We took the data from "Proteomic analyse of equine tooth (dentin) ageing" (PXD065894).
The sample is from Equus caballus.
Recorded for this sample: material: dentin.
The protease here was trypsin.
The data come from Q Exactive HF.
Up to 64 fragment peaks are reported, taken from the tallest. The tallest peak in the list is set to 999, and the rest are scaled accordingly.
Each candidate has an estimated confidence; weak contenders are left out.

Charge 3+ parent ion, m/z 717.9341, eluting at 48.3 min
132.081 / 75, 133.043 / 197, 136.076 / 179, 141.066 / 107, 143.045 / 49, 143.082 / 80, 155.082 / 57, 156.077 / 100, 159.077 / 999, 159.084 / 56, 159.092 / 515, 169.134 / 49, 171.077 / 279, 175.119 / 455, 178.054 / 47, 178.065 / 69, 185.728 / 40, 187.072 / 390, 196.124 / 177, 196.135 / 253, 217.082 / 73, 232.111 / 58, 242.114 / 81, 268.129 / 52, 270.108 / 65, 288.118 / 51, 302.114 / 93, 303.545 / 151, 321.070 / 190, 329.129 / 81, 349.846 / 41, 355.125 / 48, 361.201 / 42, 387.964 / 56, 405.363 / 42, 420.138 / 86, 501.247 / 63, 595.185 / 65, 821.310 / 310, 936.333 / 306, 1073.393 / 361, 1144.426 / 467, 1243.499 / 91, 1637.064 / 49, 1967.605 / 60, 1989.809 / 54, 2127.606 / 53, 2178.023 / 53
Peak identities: 133.043 immonium C(cam) | 136.076 immonium Y | 159.077 a2 | 159.092 immonium W | 175.119 y1 | 187.072 b2 | 217.082 int. TD | 270.108 b3-H2O | 288.118 b3 | 302.114 int. DW | 321.070 int. C(cam)C(cam) | 420.138 int. C(cam)C(cam)V | 501.247 y3 | 821.310 y5 | 936.333 y6 | 1073.393 y7 | 1144.426 y8 | 1243.499 y9
Call: DATDWC(cam)C(cam)VAHDC(cam)C(cam)YYR
Match confidence: very high, 99%
Elemental formula: C88H122N26O30S4